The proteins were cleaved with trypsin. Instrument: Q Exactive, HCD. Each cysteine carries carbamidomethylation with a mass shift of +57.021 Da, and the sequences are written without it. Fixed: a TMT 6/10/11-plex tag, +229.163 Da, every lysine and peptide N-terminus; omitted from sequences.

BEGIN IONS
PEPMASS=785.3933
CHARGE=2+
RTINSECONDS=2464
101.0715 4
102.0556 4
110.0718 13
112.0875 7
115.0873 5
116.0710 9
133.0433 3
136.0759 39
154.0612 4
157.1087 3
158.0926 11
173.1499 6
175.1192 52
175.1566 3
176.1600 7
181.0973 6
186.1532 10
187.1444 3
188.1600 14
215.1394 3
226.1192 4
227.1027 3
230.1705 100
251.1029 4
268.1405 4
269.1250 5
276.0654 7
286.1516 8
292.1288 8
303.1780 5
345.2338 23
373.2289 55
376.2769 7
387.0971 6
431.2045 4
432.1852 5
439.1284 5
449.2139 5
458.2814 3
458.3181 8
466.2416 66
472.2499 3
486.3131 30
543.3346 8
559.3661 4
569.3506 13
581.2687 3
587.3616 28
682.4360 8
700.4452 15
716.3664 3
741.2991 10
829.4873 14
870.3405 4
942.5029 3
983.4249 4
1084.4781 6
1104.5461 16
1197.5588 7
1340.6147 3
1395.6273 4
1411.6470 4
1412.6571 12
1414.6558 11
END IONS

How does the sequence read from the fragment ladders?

Precursor: m/z 785.3933; charge: 2+; neutral mass: 1568.772 Da.

From the C-terminus, the y series, with water plus one proton (19.018) as its origin:
y1 175.1192: +156.1014 = R
y2 303.1780: +128.0588 = Q
y3 466.2416: +163.0636 = Y
y4 581.2687: +115.0271 = D
y5 741.2991: +160.0304 = C(+57.02)
y6 870.3405: +129.0414 = E
y7 983.4249: +113.0844 = L/I
y8 1084.4781: +101.0532 = T
y9 1197.5588: +113.0807 = L/I
From the end of the y ladder to the whole peptide (MH+): 372.22 = E(+14.02) with the terminal +229.16

b series, read from the N-terminus, starting from a proton (1.007):
b1 373.2289: +372.2216 = E(+14.02) with the terminal +229.16
b2 486.3131: +113.0842 = L/I
b3 587.3616: +101.0485 = T
b4 700.4452: +113.0836 = L/I
b5 829.4873: +129.0421 = E
b7 1104.5461: +275.0588 = a gap that may be C(+57.02) + D (this step gives no order)
What is left from the last b ion to MH+ less water: 447.22 = residues left unassigned

For the matched peptide, E(+14.02)LTLECDYQR, the calculated mass is 1568.771 Da. The masses do not tell L from I, so that choice is not read from the ladders.

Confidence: 90%
Marked peaks:
* 175.1192 = y1
* 303.1780 = y2
* 466.2416 = y3
* 581.2687 = y4
* 741.2991 = y5
* 870.3405 = y6
* 983.4249 = y7
* 1084.4781 = y8
* 1197.5588 = y9
* 373.2289 = b1
* 486.3131 = b2
* 587.3616 = b3
* 700.4452 = b4
* 829.4873 = b5
* 1104.5461 = b7
* 157.1087 = y1-H2O
* 158.0926 = y1-NH3
* 286.1516 = y2-NH3
* 449.2139 = y3-NH3
* 569.3506 = b3-H2O
* 682.4360 = b4-H2O
* 345.2338 = a1
* 458.3181 = a2
* 559.3661 = a3
* 187.1444 = internal LT-CO
* 215.1394 = internal LT
* 276.0654 = internal CD
* 292.1288 = internal YQ
* 439.1284 = internal CDY
* 101.0715 = immonium Q
* 102.0556 = immonium E
* 112.0875 = immonium R-NH3
* 133.0433 = immonium C(cam)
* 136.0759 = immonium Y
* 230.1705 = whole tag